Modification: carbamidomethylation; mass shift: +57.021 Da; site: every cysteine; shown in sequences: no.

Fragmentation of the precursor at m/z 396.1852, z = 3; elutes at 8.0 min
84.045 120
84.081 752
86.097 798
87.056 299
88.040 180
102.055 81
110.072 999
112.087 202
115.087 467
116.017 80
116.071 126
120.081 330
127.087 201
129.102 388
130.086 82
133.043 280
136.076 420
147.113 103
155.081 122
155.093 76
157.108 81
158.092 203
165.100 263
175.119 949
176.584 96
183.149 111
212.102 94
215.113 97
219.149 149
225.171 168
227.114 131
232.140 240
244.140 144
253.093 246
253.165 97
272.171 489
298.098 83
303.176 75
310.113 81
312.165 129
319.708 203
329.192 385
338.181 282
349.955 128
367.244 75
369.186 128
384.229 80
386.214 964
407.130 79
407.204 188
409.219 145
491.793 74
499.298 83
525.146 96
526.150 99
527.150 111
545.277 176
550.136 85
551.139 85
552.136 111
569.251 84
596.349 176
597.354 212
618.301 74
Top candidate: SRYPNCAYR
Conf.: very strong, 99%
PTMs: only the fixed ones
Calculated mass: 1185.5349 Da
Error: -1.0 ppm
Explained intensity: 25%
Bond coverage: 6 of 8
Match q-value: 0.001
Organism: Homo sapiens
Precursor neutral mass: 1185.534 Da
Termini: one end was not made by the enzyme
Assignments:
84.045 120 n/a
84.081 752 n/a
86.097 798 n/a
87.056 299 immonium N
88.040 180 n/a
102.055 81 n/a
110.072 999 n/a
112.087 202 immonium R-NH3
115.087 467 n/a
116.017 80 n/a
116.071 126 n/a
120.081 330 n/a
127.087 201 n/a
129.102 388 n/a
130.086 82 n/a
133.043 280 immonium C(cam)
136.076 420 immonium Y
147.113 103 n/a
155.081 122 n/a
155.093 76 n/a
157.108 81 y1-H2O
158.092 203 y1-NH3
165.100 263 n/a
175.119 949 y1
176.584 96 n/a
183.149 111 n/a
212.102 94 n/a
215.113 97 n/a
219.149 149 n/a
225.171 168 n/a
227.114 131 b2-NH3
232.140 240 n/a
244.140 144 b2
253.093 246 n/a
253.165 97 n/a
272.171 489 n/a
298.098 83 n/a
303.176 75 n/a
310.113 81 n/a
312.165 129 n/a
319.708 203 n/a
329.192 385 n/a
338.181 282 y2
349.955 128 n/a
367.244 75 n/a
369.186 128 n/a
384.229 80 n/a
386.214 964 n/a
407.130 79 n/a
407.204 188 b3
409.219 145 y3
491.793 74 n/a
499.298 83 n/a
525.146 96 n/a
526.150 99 n/a
527.150 111 n/a
545.277 176 n/a
550.136 85 n/a
551.139 85 n/a
552.136 111 n/a
569.251 84 y4
596.349 176 n/a
597.354 212 n/a
618.301 74 b5

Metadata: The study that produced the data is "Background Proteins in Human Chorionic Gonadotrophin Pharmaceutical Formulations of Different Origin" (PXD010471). The sample under study is from Homo sapiens. Proteolytic enzyme: trypsin. Which instrument and fragmentation? Q Exactive and HCD.